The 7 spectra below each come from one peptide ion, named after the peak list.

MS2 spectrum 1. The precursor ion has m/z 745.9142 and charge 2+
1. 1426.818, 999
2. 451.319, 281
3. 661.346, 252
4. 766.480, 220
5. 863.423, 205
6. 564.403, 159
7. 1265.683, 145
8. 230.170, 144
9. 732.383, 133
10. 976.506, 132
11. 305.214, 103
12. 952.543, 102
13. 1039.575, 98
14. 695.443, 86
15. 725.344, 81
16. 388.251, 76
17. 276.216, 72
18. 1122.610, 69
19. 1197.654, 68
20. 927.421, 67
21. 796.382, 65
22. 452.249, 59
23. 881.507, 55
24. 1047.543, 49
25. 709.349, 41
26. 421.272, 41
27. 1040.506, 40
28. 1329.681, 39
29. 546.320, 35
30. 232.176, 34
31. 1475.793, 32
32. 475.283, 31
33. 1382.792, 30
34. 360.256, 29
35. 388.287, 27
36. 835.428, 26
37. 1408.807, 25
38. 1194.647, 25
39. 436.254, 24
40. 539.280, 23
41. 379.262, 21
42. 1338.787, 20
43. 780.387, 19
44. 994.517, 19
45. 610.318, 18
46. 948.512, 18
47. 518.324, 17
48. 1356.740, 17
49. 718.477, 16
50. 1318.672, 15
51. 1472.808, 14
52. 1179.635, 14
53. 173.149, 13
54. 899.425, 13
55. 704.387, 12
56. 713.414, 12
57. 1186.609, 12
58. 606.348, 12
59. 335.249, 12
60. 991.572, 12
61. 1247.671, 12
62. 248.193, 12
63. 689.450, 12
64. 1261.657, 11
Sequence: [TMTpro]-M[Oxidation]SADAMLK[TMTpro] - very strong
Backbone bonds with an ion: 7 of 7
Labelled peaks: 305.214 = intact tag, 451.319 = y1, 452.249 = b1, 475.283 = b2-CH4SO, 539.280 = b2, 546.320 = b3-CH4SO, 564.403 = y2, 610.318 = b3, 661.346 = b4-CH4SO, 695.443 = y3, 725.344 = b4, 732.383 = b5-CH4SO, 766.480 = y4, 796.382 = b5, 863.423 = b6-CH4SO, 881.507 = y5, 899.425 = a6, 927.421 = b6, 952.543 = y6, 976.506 = b7-CH4SO, 1039.575 = y7, 1040.506 = b7

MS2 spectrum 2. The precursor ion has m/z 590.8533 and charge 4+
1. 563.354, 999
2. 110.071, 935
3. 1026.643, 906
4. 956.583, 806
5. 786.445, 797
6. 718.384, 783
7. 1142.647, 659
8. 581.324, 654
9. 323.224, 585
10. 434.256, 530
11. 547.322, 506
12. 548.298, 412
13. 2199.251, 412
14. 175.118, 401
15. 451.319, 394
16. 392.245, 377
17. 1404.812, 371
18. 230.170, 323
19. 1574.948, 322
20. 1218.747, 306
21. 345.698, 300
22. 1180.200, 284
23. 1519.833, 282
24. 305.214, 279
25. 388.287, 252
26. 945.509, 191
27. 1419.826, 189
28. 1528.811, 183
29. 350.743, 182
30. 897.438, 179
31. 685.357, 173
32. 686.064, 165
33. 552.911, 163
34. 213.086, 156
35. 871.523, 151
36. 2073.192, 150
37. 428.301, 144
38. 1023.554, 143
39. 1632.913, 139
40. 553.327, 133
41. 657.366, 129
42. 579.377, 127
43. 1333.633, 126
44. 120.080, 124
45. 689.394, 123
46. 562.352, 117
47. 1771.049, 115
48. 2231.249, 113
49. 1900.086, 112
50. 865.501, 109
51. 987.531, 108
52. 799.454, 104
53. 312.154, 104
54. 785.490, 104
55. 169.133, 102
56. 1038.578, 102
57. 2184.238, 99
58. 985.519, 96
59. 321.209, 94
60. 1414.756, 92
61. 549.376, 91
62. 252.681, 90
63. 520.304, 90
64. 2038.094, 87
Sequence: [TMTpro]-RAPVIDADK[TMTpro]PVSSQLR - very strong
Backbone bonds with an ion: 9 of 15
Labelled peaks: 175.118 = y1, 305.214 = intact tag, 689.394 = y6, 786.445 = y7, 956.583 = b6, 1142.647 = b8, 1218.747 = y8, 1404.812 = y10, 1519.833 = y11, 1574.948 = b9, 1632.913 = y12, 1900.086 = y15, 2073.192 = b14

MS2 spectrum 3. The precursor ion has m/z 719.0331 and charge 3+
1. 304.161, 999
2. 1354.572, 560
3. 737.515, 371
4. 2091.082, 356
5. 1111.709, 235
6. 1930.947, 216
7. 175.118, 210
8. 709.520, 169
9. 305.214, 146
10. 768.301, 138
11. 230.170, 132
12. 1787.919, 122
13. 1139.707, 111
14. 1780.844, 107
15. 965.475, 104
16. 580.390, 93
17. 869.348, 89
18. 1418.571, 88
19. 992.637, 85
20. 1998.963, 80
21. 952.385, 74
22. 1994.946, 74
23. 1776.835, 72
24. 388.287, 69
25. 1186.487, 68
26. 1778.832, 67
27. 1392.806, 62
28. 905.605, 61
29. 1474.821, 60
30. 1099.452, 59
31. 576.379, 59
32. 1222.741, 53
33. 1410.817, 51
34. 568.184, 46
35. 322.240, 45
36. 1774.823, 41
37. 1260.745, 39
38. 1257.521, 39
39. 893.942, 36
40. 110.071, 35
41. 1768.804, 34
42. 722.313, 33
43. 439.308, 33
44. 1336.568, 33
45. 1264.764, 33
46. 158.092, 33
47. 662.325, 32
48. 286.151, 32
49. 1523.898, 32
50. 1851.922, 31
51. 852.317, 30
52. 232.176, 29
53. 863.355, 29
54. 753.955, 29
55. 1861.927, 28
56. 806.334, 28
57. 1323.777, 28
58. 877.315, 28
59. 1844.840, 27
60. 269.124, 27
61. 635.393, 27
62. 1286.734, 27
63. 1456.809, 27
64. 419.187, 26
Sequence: [+304.2071]-K[+304.2071]PASFM[+15.9949]TSIC[+45.9877]DER - strong
Labelled peaks: 158.092 = y1-NH3, 175.118 = y1, 286.151 = y2-H2O, 304.161 = y2, 305.214 = intact tag, 419.187 = y3, 568.184 = y4, 709.520 = a1, 737.515 = b1, 768.301 = y6, 852.317 = y7-NH3, 869.348 = y7, 905.605 = b3, 952.385 = y8-CH4SO, 992.637 = b4, 1099.452 = y9-CH4SO, 1111.709 = a5, 1139.707 = b5, 1186.487 = y10-CH4SO, 1222.741 = b6-CH4SO, 1257.521 = y11-CH4SO, 1286.734 = b6, 1354.572 = y12-CH4SO, 1410.817 = b8-CH4SO, 1418.571 = y12, 1456.809 = b8-H2O, 1474.821 = b8, 1523.898 = b9-CH4SO, 1787.919 = b11-CH4SO, 1851.922 = b11

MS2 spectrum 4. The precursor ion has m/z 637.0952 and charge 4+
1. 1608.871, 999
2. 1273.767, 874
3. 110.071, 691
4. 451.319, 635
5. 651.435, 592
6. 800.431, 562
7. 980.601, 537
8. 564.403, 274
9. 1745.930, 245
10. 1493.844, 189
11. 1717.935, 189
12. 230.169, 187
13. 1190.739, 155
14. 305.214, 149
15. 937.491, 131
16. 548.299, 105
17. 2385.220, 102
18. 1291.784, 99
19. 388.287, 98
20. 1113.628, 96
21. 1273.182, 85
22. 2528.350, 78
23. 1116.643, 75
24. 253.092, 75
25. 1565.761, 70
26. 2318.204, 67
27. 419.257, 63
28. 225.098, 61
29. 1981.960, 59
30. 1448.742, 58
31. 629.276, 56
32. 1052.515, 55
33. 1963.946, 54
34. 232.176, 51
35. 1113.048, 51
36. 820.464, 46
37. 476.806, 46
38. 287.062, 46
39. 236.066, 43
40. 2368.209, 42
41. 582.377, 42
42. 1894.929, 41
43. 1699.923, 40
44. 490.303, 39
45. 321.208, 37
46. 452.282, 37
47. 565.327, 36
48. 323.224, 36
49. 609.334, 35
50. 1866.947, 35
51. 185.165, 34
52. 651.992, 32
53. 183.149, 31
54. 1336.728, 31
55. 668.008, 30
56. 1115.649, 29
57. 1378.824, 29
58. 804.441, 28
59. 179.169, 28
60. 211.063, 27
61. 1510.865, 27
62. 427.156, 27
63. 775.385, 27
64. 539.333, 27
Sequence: [+304.2071]-NEK[+304.2071]PLTSDDHC[+45.9877]SLK[+304.2071] - strong
Labelled peaks: 110.071 = imm(H), 225.098 = DH-CO internal, 253.092 = DH internal, 287.062 = HC[+45.9877] internal, 305.214 = intact tag, 419.257 = b1, 451.319 = y1, 539.333 = b4 2+, 548.299 = b2, 564.403 = y2, 629.276 = PLTSDD internal, 651.435 = y3, 800.431 = y4, 937.491 = y5, 980.601 = b3, 1052.515 = y6, 1190.739 = b5, 1273.182 = precursor 2+, 1273.767 = b6-H2O, 1291.784 = b6, 1378.824 = b7, 1493.844 = b8, 1565.761 = y11, 1608.871 = b9, 1717.935 = a10, 1745.930 = b10, 1894.929 = b11, 1963.946 = b12-H2O, 1981.960 = b12

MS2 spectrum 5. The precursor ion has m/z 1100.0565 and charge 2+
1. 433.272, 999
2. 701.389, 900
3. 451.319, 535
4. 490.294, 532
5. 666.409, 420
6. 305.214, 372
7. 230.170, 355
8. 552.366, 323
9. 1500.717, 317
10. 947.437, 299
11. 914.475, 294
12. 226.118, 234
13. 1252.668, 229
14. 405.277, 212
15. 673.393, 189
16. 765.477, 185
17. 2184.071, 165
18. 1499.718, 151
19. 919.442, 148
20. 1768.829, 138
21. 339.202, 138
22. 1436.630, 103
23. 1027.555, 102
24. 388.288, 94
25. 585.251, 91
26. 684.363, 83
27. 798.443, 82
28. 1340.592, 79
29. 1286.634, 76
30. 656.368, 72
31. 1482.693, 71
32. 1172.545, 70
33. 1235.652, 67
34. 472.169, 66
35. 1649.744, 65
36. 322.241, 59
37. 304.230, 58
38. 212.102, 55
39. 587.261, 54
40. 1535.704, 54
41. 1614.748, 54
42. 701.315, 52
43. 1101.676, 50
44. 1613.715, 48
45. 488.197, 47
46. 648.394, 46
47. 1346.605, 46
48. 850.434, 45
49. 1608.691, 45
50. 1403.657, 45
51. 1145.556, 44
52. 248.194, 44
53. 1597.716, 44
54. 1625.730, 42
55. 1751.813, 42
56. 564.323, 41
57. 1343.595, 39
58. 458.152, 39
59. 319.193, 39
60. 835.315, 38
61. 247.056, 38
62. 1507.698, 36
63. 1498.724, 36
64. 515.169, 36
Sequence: [+304.2071]-QGPNPC[+45.9877]PQLC[+45.9877]VNTK[+304.2071] - strong
Labelled peaks: 212.102 = PN internal, 226.118 = PQ internal, 247.056 = PC[+45.9877] internal, 305.214 = intact tag, 339.202 = PQL internal, 405.277 = a1, 433.272 = b1, 451.319 = y1, 458.152 = PNPC[+45.9877] internal, 472.169 = PC[+45.9877]PQ internal, 488.197 = C[+45.9877]PQL internal, 490.294 = b2, 552.366 = y2, 585.251 = PC[+45.9877]PQL internal, 648.394 = y3-H2O, 666.409 = y3, 673.393 = a4, 684.363 = b4-NH3, 701.389 = b4, 765.477 = y4, 798.443 = b5, 914.475 = y5, 919.442 = a6, 947.437 = b6, 1027.555 = y6, 1172.545 = b8, 1235.652 = y8-NH3, 1252.668 = y8, 1498.724 = y10

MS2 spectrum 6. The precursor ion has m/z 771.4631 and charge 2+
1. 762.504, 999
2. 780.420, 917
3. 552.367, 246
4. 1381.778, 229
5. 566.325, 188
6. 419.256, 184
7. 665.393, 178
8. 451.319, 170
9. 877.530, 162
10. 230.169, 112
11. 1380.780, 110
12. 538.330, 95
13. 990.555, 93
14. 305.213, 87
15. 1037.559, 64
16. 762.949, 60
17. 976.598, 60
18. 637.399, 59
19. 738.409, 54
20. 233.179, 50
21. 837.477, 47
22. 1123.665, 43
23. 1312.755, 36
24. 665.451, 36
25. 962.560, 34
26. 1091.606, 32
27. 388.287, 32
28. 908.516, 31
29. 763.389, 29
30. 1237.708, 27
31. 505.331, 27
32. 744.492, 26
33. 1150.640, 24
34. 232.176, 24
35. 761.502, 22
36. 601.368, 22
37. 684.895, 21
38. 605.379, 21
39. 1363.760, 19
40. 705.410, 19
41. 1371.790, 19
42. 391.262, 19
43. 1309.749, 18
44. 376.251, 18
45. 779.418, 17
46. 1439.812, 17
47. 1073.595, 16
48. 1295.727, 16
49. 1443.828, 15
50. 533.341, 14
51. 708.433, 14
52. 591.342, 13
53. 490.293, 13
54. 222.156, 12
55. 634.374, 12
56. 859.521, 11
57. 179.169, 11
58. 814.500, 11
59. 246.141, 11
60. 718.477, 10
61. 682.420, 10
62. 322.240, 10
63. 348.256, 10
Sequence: [TMTpro]-NFVDPITK[TMTpro] - very strong
Backbone bonds with an ion: 7 of 7
Labelled peaks: 305.213 = intact tag, 391.262 = a1, 419.256 = b1, 451.319 = y1, 538.330 = a2, 552.367 = y2, 566.325 = b2, 637.399 = a3, 665.393 = b3, 665.451 = y3, 744.492 = y4-H2O, 762.504 = y4, 762.949 = precursor-NH3 2+, 763.389 = b4-NH3, 780.420 = b4, 859.521 = y5-H2O, 877.530 = y5, 962.560 = a6, 976.598 = y6, 990.555 = b6, 1073.595 = b7-H2O, 1091.606 = b7, 1123.665 = y7

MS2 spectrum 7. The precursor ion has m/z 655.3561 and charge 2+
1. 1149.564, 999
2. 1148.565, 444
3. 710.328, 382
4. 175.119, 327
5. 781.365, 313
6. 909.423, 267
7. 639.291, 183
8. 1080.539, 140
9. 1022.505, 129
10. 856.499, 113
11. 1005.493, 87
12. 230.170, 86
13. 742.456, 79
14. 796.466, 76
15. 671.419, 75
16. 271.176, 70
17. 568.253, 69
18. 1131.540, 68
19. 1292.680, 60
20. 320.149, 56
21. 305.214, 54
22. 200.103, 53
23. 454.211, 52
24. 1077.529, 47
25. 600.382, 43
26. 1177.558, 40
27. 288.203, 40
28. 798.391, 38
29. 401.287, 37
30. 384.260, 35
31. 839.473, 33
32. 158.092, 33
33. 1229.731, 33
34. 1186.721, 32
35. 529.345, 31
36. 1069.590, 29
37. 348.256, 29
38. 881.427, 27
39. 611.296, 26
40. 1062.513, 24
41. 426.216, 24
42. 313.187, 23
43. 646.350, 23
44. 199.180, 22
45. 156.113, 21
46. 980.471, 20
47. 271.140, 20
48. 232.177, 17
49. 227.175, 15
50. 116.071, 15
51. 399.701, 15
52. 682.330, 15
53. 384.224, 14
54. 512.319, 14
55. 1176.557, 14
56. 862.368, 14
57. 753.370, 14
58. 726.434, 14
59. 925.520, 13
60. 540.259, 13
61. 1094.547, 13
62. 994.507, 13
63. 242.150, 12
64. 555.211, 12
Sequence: [+304.2071]-C[+45.9877]NAAAQLIR - strong
Labelled peaks: 158.092 = y1-NH3, 175.119 = y1, 199.180 = LI-CO internal, 200.103 = AQ internal, 227.175 = LI internal, 242.150 = QL internal, 271.140 = AAQ internal, 271.176 = y2-NH3, 288.203 = y2, 305.214 = intact tag, 313.187 = AQL internal, 384.224 = AAQL internal, 384.260 = y3-NH3, 401.287 = y3, 426.216 = a1, 454.211 = b1, 512.319 = y4-NH3, 529.345 = y4, 540.259 = a2, 568.253 = b2, 600.382 = y5, 611.296 = a3, 639.291 = b3, 646.350 = precursor-H2O 2+, 671.419 = y6, 682.330 = a4, 710.328 = b4, 742.456 = y7, 753.370 = a5, 781.365 = b5, 839.473 = y8-NH3, 856.499 = y8, 881.427 = a6, 909.423 = b6, 994.507 = a7, 1022.505 = b7

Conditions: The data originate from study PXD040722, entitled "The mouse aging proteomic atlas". Derived from Mus musculus. The protease here was trypsin. The instrument used was Orbitrap Fusion Lumos.